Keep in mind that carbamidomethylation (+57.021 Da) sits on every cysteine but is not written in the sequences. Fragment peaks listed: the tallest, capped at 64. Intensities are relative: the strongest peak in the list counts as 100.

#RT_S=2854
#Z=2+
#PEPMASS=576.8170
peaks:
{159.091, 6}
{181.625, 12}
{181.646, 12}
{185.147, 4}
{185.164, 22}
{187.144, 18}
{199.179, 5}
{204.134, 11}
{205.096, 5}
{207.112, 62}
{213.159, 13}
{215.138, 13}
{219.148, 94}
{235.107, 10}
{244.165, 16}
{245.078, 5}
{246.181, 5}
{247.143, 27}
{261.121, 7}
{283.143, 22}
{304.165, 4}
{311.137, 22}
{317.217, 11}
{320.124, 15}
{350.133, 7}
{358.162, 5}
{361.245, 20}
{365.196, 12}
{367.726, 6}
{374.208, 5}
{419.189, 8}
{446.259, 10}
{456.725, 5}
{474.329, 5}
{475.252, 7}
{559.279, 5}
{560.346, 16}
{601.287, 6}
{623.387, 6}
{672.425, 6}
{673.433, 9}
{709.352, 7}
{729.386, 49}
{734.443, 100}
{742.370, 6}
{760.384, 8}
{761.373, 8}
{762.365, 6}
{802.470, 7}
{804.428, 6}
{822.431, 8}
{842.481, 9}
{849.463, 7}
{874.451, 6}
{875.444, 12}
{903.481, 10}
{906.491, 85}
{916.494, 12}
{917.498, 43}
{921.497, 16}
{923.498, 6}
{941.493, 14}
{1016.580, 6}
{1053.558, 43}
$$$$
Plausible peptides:
#1 VFGDPYITLK - secure
Molecular formula: C56H85N11O15 | Precursor error: -2.8 ppm | Bond coverage: 6 of 9 | Protein's organism: Saccharomyces cerevisiae | Observed mass: 1151.619 Da
Fragment matches: 734.443 = y6 | 219.148 = a2 | 906.491 = y8 | 1053.558 = y9 | 247.143 = b2 | 361.245 = y3 | 320.124 = int FGD | 419.189 = b4 | 849.463 = y7 | 475.252 = int PYIT | 367.726 = y6++ | 474.329 = y4 | 374.208 = int PYI | 304.165 = b3

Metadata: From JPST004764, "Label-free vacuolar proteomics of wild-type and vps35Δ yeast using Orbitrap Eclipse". In terms of species, the sample is from Saccharomyces cerevisiae. The sample: strain: BY4741; material: isolated vacuoles; genotype: wild type; time: stationary phase. The digestion used trypsin. Measured on Orbitrap Eclipse (HCD).